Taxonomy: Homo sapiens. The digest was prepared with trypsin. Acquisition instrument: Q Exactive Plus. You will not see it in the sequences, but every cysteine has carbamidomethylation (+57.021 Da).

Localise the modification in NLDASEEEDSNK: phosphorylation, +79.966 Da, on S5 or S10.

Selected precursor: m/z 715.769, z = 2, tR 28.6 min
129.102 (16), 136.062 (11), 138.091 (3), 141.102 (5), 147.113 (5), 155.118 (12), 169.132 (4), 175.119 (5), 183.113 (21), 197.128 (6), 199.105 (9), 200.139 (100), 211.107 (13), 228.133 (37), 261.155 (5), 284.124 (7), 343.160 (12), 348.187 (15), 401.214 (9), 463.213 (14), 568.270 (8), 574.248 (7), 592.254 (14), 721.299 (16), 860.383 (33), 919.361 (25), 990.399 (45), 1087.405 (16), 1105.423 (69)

The site of modification is S5; the peptide is NLDAS[+79.9663]EEEDSNK. The ions y3 at 348.187, y5 at 592.254 and y6 at 721.299 fit S5 and not S10.

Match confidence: 99%
Ion assignments: 129.102 y1-H2O, 147.113 y1, 200.139 a2, 211.107 b2-NH3, 228.133 b2, 261.155 y2, 343.160 b3, 348.187 y3, 463.213 y4, 574.248 y5-H2O, 592.254 y5, 721.299 y6, 919.361 y8-H3PO4, 990.399 y9-H3PO4, 1105.423 y10-H3PO4